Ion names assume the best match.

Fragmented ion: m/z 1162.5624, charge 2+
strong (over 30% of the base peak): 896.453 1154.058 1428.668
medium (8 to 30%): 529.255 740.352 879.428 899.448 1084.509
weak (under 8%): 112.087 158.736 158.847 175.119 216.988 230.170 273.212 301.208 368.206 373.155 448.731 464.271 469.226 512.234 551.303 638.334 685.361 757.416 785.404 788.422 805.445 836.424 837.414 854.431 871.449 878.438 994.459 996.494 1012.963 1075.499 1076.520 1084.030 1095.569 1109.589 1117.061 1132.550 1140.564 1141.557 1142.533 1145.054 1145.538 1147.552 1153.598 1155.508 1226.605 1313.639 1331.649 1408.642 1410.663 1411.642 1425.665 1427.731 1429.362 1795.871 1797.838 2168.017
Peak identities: 175.119: y1 +R | 529.255: y4 +PPC(cam) | 685.361: y5 +R | 896.453: y7 +PN | 1425.665: y12 | 301.208: b1 +(tmt)-A | 464.271: b2 +Y | 551.303: b3 +S | 638.334: b4 +S | 785.404: b5 +F | 899.448: b6 +N | 996.494: b7 +P | 1095.569: b8 +V | 1226.605: b9 +M | 1313.639: b10 +S | 1428.668: b11 +D | 1795.871: b14 +PNR | 1075.499: b17 2+ +PPC(cam) | 512.234: y4-NH3 | 879.428: y7-NH3 | 994.459: y8-NH3 | 1408.642: y12-NH3 | 1410.663: b11-H2O | 1411.642: b11-NH3 | 273.212: a1 | 871.449: a6 | 368.206: int(PNR) | 112.087: immonium R-NH3 | 230.170: whole tag
Top candidate: (tmt)-AYSSFNPVMSDPNRPPC(cam)R
Estimated confidence: very high
Calculated monoisotopic mass: 2323.1041 Da
Explained intensity: 66%
Cleavages seen: 14 of 17
Protein match: Carboxypeptidase E (Cpe, P15087)
Location: 284-301
Observed mass: 2323.110 Da

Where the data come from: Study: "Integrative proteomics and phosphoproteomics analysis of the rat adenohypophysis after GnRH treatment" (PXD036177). Sampled organism(s): Rattus norvegicus. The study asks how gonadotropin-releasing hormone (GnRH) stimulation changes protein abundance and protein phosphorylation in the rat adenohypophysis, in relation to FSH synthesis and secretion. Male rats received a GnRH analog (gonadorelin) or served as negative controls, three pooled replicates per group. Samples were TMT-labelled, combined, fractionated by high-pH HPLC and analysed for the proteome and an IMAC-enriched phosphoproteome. Experimental condition: material: adenohypophysis; multiplexed conditions: negative control and GnRH (gonadorelin) treated. Protease for the digest: trypsin. The instrument in this experiment was Q Exactive HF; ions were fragmented by HCD.